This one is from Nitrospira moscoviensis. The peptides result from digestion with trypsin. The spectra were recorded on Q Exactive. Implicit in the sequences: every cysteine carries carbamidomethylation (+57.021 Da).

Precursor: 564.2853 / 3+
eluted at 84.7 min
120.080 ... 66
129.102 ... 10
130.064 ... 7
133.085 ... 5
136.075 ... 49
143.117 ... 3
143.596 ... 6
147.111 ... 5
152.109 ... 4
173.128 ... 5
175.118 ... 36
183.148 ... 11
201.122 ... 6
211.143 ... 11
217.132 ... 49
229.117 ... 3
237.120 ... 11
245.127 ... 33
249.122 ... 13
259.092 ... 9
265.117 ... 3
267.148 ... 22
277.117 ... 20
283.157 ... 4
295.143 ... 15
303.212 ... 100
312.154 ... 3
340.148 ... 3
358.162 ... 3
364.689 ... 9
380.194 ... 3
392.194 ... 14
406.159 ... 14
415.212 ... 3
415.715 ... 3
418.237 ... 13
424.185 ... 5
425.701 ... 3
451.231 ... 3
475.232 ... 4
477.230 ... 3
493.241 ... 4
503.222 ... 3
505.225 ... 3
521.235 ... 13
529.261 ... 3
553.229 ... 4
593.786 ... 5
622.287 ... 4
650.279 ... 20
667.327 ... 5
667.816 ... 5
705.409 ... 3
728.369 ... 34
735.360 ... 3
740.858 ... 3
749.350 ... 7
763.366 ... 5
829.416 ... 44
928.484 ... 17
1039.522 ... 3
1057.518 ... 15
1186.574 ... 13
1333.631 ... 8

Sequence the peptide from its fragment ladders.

The precursor ion at m/z 564.2853 carries charge 3+, so its neutral mass is 1689.834 Da.

The y ladder begins at 19.018 (water plus a proton) and is read from the C-terminus:
y1 175.118: +156.100 = R
y2 303.212: +128.094 = K
y3 418.237: +115.025 = D
y5 728.369: +310.132 = a mass that would fit F + Y
y6 829.416: +101.047 = T
y7 928.484: +99.068 = V
y8 1057.518: +129.034 = E
y9 1186.574: +129.056 = E
y10 1333.631: +147.057 = F
MH+ minus the last y ion: 357.21 = residues not identified by this step

b series, read from the N-terminus, beginning at a proton (1.007):
b2 211.143: +210.136 = a mass that would fit L/I + P
b? 763.366: +552.223 = residues not identified by this step

Between the cleavages of b 211.143 and y 1333.631, by the precursor mass: 147.07 = F

That gives [210.136 Da]FFEEVT[310.132 Da]DKR; these steps do not settle the rest.

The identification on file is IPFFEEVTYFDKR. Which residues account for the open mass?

IP weighs 210.137, for the gap of 210.136.
YF weighs 310.132, for the gap of 310.132.
Total: 1689.840 Da calculated, 1689.834 Da from the precursor.

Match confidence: 0.99
Annotation:
- F immonium, 120.080
- Y immonium, 136.075
- y2-NH3(2+), 143.596
- y2(2+), 152.109
- internal VT-CO, 173.128
- y1, 175.118
- a2, 183.148
- internal VT, 201.122
- b2, 211.143
- internal PF-CO, 217.132
- internal EV, 229.117
- internal TY-CO, 237.120
- internal PF, 245.127
- internal FE-CO, 249.122
- internal EE, 259.092
- internal TY, 265.117
- internal FF-CO, 267.148
- internal FE, 277.117
- y4(2+), 283.157
- internal FF, 295.143
- y2, 303.212
- internal EEV-H2O, 340.148
- internal EEV, 358.162
- y5(2+), 364.689
- internal PFF, 392.194
- internal FEE, 406.159
- y6(2+), 415.212
- y6(2+) iso1, 415.715
- y3, 418.237
- internal FFE, 424.185
- internal FEEV, 505.225
- internal PFFE, 521.235
- y8(2+), 529.261
- internal FFEE, 553.229
- y9(2+), 593.786
- internal PFFEE, 650.279
- y10(2+), 667.327
- y5, 728.369
- y11(2+), 740.858
- internal PFFEEV, 749.350
- b6, 763.366
- y6, 829.416
- y7, 928.484
- y8-H2O, 1039.522
- y8, 1057.518
- y9, 1186.574
- y10, 1333.631